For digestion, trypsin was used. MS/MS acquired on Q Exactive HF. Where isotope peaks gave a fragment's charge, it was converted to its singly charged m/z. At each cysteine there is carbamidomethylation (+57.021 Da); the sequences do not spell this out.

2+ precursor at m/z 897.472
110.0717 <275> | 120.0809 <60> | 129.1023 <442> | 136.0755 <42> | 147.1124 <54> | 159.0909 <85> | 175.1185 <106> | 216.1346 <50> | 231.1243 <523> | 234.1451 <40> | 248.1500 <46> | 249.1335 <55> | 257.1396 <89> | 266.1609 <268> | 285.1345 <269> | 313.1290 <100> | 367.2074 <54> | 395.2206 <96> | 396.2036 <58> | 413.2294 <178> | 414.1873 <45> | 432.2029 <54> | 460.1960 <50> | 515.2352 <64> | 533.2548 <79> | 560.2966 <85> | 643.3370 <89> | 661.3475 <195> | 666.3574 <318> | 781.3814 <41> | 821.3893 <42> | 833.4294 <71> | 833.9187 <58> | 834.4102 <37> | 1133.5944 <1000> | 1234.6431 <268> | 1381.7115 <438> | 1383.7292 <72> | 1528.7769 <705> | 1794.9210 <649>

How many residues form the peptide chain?
A total of 15 residues.

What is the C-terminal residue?
Arginine, written R.

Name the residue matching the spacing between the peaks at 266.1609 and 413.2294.
The distance between the peaks is 147.0685, which fits the residue mass of phenylalanine (F), 147.0684.

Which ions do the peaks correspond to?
{"y1": 175.1185, "y5": 666.3574, "y6": 781.3814, "y10": 1133.5944, "y11": 1234.6431, "y12": 1381.7115, "y13": 1528.7769, "y14(2+)": 833.4294, "b2": 266.1609, "b3": 413.2294, "b4": 560.2966, "b5": 661.3475, "b2-H2O": 248.1500, "b2-NH3": 249.1335, "b3-H2O": 395.2206, "b3-NH3": 396.2036, "b5-H2O": 643.3370, "internal HF-CO": 257.1396, "internal HF": 285.1345, "internal HFF": 432.2029, "Imm-H": 110.0717, "Imm-F": 120.0809, "Imm-Y": 136.0755}

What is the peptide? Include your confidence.
KHFFTPAAIDYLNTR
P(correct): 99%
Next best: -

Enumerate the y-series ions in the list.
y1, y5, y6, y10, y11, y12, y13 and y14.

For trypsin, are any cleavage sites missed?
The missed-cleavage count is 1, with no cut after K1.

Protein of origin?
Large ribosomal subunit protein uL4c (LOC100845528, I1H755), residues 255 to 269.

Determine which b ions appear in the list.
b2, b3, b4 and b5.